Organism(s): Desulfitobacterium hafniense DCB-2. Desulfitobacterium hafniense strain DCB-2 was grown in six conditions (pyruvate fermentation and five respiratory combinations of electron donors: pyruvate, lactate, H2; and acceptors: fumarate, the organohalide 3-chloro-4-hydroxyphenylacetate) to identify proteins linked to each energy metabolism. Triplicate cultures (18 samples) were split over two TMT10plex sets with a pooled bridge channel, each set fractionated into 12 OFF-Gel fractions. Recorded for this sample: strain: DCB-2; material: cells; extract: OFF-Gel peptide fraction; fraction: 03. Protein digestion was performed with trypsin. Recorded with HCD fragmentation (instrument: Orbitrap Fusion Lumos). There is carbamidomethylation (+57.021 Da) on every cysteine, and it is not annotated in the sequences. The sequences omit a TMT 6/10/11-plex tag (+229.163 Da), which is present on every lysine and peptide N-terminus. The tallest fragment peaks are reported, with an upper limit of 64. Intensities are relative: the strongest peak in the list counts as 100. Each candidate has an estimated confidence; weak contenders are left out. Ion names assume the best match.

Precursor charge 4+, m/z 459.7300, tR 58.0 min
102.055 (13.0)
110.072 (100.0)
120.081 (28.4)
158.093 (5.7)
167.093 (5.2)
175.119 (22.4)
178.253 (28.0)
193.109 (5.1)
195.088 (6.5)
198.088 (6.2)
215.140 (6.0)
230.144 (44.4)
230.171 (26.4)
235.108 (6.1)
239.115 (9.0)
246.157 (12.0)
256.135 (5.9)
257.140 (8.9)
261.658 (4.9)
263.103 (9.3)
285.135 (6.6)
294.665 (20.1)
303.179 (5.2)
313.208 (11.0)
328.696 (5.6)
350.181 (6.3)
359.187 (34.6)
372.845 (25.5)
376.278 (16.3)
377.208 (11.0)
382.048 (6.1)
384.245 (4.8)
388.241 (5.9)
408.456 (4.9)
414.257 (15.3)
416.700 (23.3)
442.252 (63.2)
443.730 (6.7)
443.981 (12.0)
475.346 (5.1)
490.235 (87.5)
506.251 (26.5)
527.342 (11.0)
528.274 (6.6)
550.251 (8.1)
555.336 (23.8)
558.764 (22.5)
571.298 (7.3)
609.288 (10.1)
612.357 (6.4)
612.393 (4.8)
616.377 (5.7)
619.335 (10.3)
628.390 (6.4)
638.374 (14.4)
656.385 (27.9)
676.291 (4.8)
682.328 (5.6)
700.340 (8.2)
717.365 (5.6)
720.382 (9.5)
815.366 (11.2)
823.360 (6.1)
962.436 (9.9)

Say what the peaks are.
- imm(E), 102.055
- imm(H), 110.072
- imm(F), 120.081
- y1-NH3, 158.093
- y1, 175.119
- LT internal, 215.140
- y4 2+, 230.144
- cleaved tag, 230.171
- FD-CO internal, 235.108
- TH internal, 239.115
- y2, 246.157
- HF-CO internal, 257.140
- FD internal, 263.103
- HF internal, 285.135
- y5 2+, 294.665
- y6-H2O 2+, 350.181
- y6 2+, 359.187
- y9 3+, 372.845
- b1, 377.208
- y3-H2O, 384.245
- y7 2+, 416.700
- y4-NH3, 442.252
- precursor-CH4SO 4+, 443.730
- precursor-CH4SO 4+ isotope, 443.981
- y8 2+, 490.235
- b2, 506.251
- y9-NH3 2+, 550.251
- b3-CH4SO, 555.336
- y9 2+, 558.764
- y5-NH3, 571.298
- y10 2+, 609.288
- b3, 619.335
- b4-CH4SO, 656.385
- y6-NH3, 700.340
- y6, 717.365
- b4, 720.382
- y7-NH3, 815.366
- y8-NH3, 962.436

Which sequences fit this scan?
M[Oxidation]ELTHFDEEGRAR
Estimated confidence: confident